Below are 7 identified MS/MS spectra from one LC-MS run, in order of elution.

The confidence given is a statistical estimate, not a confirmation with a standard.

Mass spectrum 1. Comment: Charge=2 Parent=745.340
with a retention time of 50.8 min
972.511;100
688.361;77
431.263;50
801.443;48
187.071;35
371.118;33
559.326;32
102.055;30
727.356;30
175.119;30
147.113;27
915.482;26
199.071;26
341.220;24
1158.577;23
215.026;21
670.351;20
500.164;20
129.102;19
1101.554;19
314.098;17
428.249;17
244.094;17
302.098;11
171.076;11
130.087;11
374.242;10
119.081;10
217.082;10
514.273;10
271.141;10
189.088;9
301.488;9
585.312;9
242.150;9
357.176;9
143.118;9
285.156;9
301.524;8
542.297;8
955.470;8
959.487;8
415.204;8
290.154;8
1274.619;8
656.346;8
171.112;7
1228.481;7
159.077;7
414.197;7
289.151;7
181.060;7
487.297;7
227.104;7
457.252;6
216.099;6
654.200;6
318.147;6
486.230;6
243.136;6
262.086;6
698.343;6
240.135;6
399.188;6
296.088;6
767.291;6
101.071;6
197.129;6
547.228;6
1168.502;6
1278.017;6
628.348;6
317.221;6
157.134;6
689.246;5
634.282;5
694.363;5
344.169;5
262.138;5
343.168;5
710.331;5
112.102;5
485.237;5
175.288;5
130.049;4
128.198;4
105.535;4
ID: ESDGEGNIEQGGGLK
Estimated probability: 0.99
PTMs: none
Bonds covered: 12 of 14
Order not shown by the fragments: E1-S2, G13-L14
Marked peaks:
972.511  y10
688.361  y7
431.263  y5
801.443  y8
187.071  internal GE
371.118  b4-H2O
559.326  y6
102.055  a1
147.113  y1
915.482  y9
199.071  b2-H2O
1158.577  y12
670.351  y7-H2O
500.164  b5-H2O
129.102  y1-H2O
1101.554  y11
314.098  b3-H2O
244.094  internal GEG
302.098  internal DGE
130.087  y1-NH3
374.242  y4
217.082  b2
189.088  a2
357.176  internal NIE
143.118  internal GL-CO
285.156  internal GNI
542.297  y6-NH3
955.470  y10-NH3
171.112  internal GL
159.077  internal GE-CO
414.197  internal EGNI
243.136  internal IE
101.071  Q immonium
317.221  y3
689.246  b7
485.237  internal NIEQ

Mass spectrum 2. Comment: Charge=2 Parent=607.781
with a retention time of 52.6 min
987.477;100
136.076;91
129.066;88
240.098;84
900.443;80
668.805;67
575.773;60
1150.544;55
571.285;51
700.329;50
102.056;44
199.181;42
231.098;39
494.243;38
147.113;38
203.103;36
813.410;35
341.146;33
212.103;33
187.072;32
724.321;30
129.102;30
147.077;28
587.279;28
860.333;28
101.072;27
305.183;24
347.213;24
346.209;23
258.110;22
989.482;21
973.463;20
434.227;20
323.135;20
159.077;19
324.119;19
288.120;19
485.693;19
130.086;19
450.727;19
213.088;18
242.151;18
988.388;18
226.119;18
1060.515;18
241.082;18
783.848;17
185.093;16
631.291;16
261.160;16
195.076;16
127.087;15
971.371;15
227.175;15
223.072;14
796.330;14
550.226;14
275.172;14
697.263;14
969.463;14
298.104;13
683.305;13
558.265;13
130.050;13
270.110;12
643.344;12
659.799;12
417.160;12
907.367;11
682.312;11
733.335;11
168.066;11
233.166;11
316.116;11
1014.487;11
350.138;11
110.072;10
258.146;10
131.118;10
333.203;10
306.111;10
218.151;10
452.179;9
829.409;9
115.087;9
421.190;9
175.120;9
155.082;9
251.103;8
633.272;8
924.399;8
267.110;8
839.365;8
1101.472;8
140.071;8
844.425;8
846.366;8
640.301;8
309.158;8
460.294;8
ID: ILQYM[Oxidation]EGC[Carbamidomethyl]GK
Estimated probability: 0.90
PTMs: oxidation on M5 and carbamidomethylation on C8
Bonds covered: 7 of 9
Order not shown by the fragments: G7-G9
Marked peaks:
136.076  Y immonium
102.056  E immonium
199.181  a2
147.113  y1
129.102  y1-H2O
860.333  y7
101.072  Q immonium
485.693  y8-H2O^2
130.086  y1-NH3
988.388  y8
971.371  y8-NH3
227.175  b2
796.330  y7-CH4SO
550.226  y5
697.263  y6
421.190  y4
267.110  y5-NH3^2
1101.472  y9

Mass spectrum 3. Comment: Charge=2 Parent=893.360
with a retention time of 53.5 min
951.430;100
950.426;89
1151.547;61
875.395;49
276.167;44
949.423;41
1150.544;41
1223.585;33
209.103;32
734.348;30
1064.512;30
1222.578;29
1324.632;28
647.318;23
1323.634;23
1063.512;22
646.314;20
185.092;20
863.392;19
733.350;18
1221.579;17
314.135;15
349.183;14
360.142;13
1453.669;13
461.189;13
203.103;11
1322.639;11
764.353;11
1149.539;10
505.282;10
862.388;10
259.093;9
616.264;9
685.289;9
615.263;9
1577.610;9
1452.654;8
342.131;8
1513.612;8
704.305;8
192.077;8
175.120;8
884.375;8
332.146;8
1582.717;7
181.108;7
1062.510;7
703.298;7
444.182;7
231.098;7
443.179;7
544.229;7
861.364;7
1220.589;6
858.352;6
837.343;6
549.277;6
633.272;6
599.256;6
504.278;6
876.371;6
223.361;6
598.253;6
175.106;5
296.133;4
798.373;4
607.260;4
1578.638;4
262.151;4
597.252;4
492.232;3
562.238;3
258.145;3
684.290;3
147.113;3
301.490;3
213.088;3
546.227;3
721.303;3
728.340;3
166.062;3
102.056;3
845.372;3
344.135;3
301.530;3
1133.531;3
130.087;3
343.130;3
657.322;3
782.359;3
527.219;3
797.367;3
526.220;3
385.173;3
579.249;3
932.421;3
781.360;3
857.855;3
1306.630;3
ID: AHSDM[Oxidation]YDITEDTDEK
Estimated probability: 0.90
PTMs: oxidation on M5
Bonds covered: 8 of 14
Order not shown by the fragments: D4-D7, T9-E10, T12-E14
Marked peaks:
951.430  y8+i
950.426  y8
209.103  b2
1577.610  y13
1513.612  y13-CH4SO
181.108  a2
861.364  parent-CH4SO^2
837.343  y7
296.133  b3
607.260  y5
492.232  y4
258.145  y2-H2O
147.113  y1
102.056  E immonium
130.087  y1-NH3
932.421  y8-H2O
857.855  y14^2

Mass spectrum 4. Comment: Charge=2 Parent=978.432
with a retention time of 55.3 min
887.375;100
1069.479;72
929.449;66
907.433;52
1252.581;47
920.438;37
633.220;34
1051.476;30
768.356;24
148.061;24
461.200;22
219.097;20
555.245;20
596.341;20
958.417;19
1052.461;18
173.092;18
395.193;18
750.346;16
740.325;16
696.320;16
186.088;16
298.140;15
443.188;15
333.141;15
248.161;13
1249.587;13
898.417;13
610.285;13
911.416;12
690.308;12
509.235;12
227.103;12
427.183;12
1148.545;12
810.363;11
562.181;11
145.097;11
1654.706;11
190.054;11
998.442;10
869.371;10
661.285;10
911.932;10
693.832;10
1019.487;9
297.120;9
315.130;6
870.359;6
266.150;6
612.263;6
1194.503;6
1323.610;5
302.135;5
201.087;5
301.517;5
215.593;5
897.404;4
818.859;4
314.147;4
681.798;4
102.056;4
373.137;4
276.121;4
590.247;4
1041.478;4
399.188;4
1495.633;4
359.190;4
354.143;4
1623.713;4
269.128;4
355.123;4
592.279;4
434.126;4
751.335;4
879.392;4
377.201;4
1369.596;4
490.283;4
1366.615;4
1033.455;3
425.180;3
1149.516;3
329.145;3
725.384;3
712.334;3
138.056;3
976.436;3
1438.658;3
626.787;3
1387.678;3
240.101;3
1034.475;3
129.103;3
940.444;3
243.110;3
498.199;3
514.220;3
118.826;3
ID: TAEPPAENTSAPEAEQGGAE
Estimated probability: 0.99
PTMs: none
Bonds covered: 15 of 19
Order not shown by the fragments: T1-A2, P5-E7, P12-E13
Marked peaks:
887.375  y9
1069.479  b11
1051.476  b11-H2O
148.061  y1
461.200  y5
219.097  y2
555.245  internal PEAEQ
958.417  y10
1052.461  b11-NH3
173.092  b2
395.193  internal AEPP
696.320  b7
186.088  internal QG
298.140  internal AEP
443.188  y5-H2O
333.141  y4
610.285  internal PPAENT
911.416  b9
509.235  internal PPAEN
227.103  internal EP
427.183  internal PEAE
810.363  b8
145.097  a2
1654.706  y17
998.442  b10
869.371  y9-H2O
661.285  y7
315.130  y4-H2O
870.359  y9-NH3
266.150  internal PPA
612.263  internal PEAEQG
302.135  b3
201.087  y2-H2O
314.147  internal QGGA
102.056  E immonium
276.121  y3
590.247  y6
399.188  b4
1623.713  b16
1366.615  b14
1149.516  b12-NH3
329.145  internal AEQ
243.110  internal QGG

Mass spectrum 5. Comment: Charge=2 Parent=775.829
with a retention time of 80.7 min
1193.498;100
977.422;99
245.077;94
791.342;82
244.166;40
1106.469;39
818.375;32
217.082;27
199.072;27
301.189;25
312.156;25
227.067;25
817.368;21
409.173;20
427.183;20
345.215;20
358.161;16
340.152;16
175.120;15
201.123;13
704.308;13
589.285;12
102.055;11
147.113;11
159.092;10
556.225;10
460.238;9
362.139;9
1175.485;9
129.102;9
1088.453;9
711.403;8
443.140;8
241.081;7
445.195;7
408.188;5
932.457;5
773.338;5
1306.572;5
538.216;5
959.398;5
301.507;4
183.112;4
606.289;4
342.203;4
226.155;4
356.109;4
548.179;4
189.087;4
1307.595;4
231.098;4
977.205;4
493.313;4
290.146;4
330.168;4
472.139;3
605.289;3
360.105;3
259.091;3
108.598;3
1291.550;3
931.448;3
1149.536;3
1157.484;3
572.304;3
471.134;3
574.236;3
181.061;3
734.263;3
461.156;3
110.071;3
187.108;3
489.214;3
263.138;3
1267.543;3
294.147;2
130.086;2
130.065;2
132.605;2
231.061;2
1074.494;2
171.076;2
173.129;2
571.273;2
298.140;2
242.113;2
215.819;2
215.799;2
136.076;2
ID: EDISEWSDEDTPK
Estimated probability: 0.99
PTMs: none
Bonds covered: 11 of 12
Order not shown by the fragments: E1-D2
Marked peaks:
1193.498  y10
977.422  y8
245.077  b2
791.342  y7
244.166  y2
1106.469  y9
217.082  a2
227.067  b2-H2O
427.183  b4-H2O
345.215  y3
358.161  b3
340.152  b3-H2O
201.123  internal IS
704.308  y6
589.285  y5
102.055  a1
147.113  y1
159.092  W immonium
556.225  b5-H2O
460.238  y4
1175.485  y10-H2O
129.102  y1-H2O
1088.453  y9-H2O
445.195  b4
773.338  y7-H2O
1306.572  y11
183.112  internal IS-H2O
226.155  y2-H2O
330.168  a3
360.105  internal DED
574.236  b5
461.156  internal DEDT
489.214  y8^2
130.086  y1-NH3
173.129  internal IS-CO
571.273  y5-H2O

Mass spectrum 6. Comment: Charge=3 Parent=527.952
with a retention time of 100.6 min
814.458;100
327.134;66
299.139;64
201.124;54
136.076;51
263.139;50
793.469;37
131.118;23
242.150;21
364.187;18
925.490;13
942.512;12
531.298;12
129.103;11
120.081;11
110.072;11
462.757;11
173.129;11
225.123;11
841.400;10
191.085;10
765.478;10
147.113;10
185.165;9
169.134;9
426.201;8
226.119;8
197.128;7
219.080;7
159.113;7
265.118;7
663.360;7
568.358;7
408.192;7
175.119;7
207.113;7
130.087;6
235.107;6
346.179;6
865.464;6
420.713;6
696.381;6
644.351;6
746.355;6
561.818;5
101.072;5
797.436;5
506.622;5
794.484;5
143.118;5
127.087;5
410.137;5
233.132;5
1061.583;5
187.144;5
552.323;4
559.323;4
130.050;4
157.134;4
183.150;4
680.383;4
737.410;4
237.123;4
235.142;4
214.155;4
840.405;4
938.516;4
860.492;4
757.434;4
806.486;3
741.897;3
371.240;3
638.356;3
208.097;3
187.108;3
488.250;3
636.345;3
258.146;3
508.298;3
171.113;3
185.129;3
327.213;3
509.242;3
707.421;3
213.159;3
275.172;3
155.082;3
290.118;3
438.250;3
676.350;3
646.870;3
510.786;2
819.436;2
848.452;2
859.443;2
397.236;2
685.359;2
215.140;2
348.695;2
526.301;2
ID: M[Oxidation]AAGIALELHNAVQK
Estimated probability: 0.90
PTMs: oxidation on M1
Bonds covered: 9 of 14
Order not shown by the fragments: M1-A2, G4-I5, E8-L9, N11-V13
Marked peaks:
129.103  y1-H2O
110.072  H immonium
191.085  a2
147.113  y1
226.119  b3-CH4SO
219.080  b2
130.087  y1-NH3
696.381  y6
644.351  b7
561.818  y10^2
101.072  Q immonium
506.622  parent-CH4SO^3
559.323  y5
938.516  y8
638.356  y12-NH3^2
258.146  y2-NH3
275.172  y2
155.082  b2-CH4SO
290.118  b3
646.870  y12^2
348.695  y6^2
526.301  y9^2

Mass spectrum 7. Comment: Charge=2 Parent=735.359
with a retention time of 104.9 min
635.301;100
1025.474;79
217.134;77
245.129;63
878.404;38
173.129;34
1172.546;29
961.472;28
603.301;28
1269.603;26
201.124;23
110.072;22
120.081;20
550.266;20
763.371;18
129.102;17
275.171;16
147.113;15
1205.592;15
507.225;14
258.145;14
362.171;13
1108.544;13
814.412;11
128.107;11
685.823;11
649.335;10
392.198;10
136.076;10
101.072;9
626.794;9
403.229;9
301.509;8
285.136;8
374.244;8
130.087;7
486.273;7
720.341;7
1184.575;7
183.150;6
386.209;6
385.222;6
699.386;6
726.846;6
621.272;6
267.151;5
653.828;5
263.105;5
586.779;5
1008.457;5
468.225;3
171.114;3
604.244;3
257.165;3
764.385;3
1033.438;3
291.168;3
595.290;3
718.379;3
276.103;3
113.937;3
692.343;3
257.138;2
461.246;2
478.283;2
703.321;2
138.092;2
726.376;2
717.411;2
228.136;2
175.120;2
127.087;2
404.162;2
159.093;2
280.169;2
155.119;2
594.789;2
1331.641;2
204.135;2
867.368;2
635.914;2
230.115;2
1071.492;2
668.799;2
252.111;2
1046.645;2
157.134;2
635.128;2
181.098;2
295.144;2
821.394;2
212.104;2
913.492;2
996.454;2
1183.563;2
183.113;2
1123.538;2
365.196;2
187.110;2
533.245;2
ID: VTPFFDNVM[Oxidation]QQK
Estimated probability: 0.99
PTMs: oxidation on M9
Bonds covered: 11 of 11
Order not shown by the fragments: none
Marked peaks:
635.301  y10^2
1025.474  y8
217.134  internal PF-CO
245.129  internal PF
878.404  y7
173.129  a2
1172.546  y9
961.472  y8-CH4SO
603.301  y10-CH4SO^2
1269.603  y10
201.124  b2
120.081  F immonium
550.266  y4
763.371  y6
129.102  y1-H2O
275.171  y2
147.113  y1
1205.592  y10-CH4SO
507.225  internal PFFD
258.145  y2-NH3
1108.544  y9-CH4SO
814.412  y7-CH4SO
685.823  y11^2
649.335  y5
392.198  internal PFF
101.072  Q immonium
626.794  y10-NH3^2
403.229  y3
130.087  y1-NH3
385.222  y3-H2O
726.846  parent-NH3^2
267.151  internal FF-CO
653.828  y11-CH4SO^2
263.105  internal FD
586.779  y9^2
276.103  internal M[Oxidation]Q
404.162  internal M[Oxidation]QQ
280.169  b3-H2O
295.144  internal FF
183.113  b2-H2O
533.245  y4-NH3

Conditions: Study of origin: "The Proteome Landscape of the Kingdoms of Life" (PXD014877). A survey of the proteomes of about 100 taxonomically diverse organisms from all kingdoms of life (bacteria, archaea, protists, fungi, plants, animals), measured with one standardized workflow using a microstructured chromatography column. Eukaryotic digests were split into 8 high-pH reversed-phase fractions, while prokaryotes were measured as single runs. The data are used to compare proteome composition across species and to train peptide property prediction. Sample conditions: organism: Gallus gallus; fraction: high-pH fraction 7. Proteolysis: trypsin. Precursors were fragmented using HCD; instrument: Q Exactive.